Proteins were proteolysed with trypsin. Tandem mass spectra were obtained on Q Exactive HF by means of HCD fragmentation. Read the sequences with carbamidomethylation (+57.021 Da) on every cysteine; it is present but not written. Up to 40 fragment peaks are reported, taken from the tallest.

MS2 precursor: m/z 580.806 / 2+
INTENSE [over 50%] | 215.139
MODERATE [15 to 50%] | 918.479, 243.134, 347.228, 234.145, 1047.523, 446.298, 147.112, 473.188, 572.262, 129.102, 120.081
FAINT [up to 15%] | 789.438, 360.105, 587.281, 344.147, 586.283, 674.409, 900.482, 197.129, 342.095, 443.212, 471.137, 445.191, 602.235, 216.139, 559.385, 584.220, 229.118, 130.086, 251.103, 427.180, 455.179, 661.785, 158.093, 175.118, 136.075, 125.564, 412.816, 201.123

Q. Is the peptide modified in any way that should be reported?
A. No modification to report.

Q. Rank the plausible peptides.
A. LEEDDLVLSK, 99%

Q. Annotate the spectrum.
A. 147.112: y1, 234.145: y2, 347.228: y3, 446.298: y4, 559.385: y5, 674.409: y6, 789.438: y7, 918.479: y8, 1047.523: y9, 243.134: b2, 602.235: b5, 129.102: y1-H2O, 130.086: y1-NH3, 584.220: b5-H2O, 215.139: a2, 201.123: internal-LS, 229.118: internal-DL, 342.095: internal-EDD-H2O, 344.147: internal-DDL, 360.105: internal-EDD, 443.212: internal-DDLV, 473.188: internal-EDDL

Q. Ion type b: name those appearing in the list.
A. b2 and b5.

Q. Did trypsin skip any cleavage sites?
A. Missed sites: 0.

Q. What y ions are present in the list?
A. y1, y2, y3, y4, y5, y6, y7, y8 and y9.